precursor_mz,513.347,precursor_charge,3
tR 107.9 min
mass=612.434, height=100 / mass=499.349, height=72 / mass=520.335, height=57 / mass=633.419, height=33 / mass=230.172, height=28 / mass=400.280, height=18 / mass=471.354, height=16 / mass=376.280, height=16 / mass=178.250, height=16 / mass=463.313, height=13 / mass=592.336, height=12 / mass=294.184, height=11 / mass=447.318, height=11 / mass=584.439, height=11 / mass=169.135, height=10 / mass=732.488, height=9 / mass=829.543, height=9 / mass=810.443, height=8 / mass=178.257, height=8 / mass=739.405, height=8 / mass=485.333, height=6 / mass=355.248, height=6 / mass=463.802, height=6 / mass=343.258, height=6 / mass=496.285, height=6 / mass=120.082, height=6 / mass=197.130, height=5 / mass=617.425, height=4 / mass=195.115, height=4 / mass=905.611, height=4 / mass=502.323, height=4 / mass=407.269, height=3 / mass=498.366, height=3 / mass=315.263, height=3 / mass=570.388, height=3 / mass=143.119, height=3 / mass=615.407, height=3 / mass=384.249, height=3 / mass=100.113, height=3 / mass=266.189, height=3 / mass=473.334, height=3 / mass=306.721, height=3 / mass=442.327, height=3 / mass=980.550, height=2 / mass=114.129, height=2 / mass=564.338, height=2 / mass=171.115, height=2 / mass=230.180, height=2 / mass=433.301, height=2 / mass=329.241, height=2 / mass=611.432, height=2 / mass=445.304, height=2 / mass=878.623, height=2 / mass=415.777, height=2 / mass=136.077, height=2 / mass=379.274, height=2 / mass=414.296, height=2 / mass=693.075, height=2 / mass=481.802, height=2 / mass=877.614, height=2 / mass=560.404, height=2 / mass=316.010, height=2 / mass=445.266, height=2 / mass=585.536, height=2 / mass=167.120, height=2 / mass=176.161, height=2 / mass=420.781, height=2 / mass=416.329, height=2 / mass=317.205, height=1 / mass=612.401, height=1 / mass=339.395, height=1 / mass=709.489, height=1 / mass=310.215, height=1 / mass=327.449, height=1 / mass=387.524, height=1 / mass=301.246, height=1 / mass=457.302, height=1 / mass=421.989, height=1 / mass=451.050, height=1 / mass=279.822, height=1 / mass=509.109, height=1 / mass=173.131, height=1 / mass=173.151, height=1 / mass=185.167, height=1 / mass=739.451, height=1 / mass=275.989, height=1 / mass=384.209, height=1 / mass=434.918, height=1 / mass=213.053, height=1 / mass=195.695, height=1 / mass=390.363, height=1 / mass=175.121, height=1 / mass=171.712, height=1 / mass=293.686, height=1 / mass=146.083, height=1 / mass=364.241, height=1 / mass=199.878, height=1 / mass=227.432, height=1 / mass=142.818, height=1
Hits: {"(+229.16)-LGVIPPVLGSK(+229.16)": 0.99}
Calculated mass: 1537.0009 Da | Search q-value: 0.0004 | From protein: Carbon monoxide dehydrogenase (Dhaf_0882, B8FX59) | Organism: Desulfitobacterium hafniense
Peak labels:
376.280 → y1
463.313 → y2
520.335 → y3
633.419 → y4
732.488 → y5
829.543 → y6
463.802 → y7++
343.258 → b1
400.280 → b2
499.349 → b3
612.434 → b4
709.489 → b5
905.611 → b7
445.304 → y2-H2O
502.323 → y3-H2O
615.407 → y4-H2O
315.263 → a1
471.354 → a3
584.439 → a4
877.614 → a7
143.119 → int LG-CO
167.120 → int PP-CO
169.135 → int PV-CO
171.115 → int LG
195.115 → int PP
197.130 → int PV
294.184 → int PPV
310.215 → int VIP
407.269 → int VIPP
230.172 → cleaved tag
878.623 → a7 13C

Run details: The sample material stems from Desulfitobacterium hafniense DCB-2. Sample conditions: strain: DCB-2; material: cells; extract: OFF-Gel peptide fraction; fraction: 12. Digestion: trypsin. Instrument: Orbitrap Fusion Lumos, HCD.